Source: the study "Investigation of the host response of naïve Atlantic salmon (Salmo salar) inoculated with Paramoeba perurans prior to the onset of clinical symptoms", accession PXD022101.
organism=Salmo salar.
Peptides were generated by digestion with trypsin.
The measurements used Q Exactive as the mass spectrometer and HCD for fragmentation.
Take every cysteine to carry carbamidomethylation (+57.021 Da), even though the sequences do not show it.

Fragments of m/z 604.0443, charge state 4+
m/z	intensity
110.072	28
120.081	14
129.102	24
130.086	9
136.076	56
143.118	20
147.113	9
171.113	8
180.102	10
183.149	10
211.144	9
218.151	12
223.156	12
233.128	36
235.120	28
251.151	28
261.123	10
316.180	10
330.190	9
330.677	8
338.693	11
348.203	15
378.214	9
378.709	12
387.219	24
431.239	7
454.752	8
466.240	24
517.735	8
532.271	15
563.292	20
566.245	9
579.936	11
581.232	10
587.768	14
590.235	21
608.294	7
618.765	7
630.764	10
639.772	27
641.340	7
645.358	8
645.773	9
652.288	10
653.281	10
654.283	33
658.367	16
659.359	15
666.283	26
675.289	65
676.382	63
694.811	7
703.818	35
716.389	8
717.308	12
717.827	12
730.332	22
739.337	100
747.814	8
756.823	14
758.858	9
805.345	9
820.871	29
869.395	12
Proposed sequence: no peptide assigned
Observed mass: 2412.148 Da